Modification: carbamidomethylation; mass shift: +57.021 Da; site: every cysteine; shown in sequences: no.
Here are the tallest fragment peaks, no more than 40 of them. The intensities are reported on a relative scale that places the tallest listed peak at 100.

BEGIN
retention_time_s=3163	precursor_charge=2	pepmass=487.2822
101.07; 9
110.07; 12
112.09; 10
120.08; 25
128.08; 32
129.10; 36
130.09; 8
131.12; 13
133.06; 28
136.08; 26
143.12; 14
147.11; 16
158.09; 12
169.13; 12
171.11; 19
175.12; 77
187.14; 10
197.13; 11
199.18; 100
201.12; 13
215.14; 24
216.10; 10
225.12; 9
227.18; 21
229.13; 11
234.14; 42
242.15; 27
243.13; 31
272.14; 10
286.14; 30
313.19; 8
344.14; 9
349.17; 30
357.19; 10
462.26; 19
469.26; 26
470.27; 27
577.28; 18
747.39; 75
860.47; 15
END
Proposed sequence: IIGIDIDSK - 0.99
PTMs: none; Monoisotopic mass: 972.5492 Da; Share of listed intensity explained: 45%; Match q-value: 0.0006
Identified fragments: y1 (147.11) | y2 (234.14) | y3 (349.17) | y4 (462.26) | y5 (577.28) | y7 (747.39) | y8 (860.47) | b2 (227.18) | y1-H2O (129.10) | y1-NH3 (130.09) | a2 (199.18) | internal-GID (286.14) | internal-DID (344.14)

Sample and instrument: The sample originates from Arabidopsis thaliana. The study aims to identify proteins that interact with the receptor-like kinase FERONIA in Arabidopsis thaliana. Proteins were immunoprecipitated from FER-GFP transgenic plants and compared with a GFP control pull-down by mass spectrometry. Immunoprecipitated proteins on beads denatured in GdmCl, filter-aided trypsin digestion, C18 StageTip desalting; nanoLC C18 90 min gradient, Orbitrap data-dependent top-20 HCD MS/MS. The proteins underwent trypsin digestion. The instrument was Q Exactive HF-X, and the fragmentation method was HCD.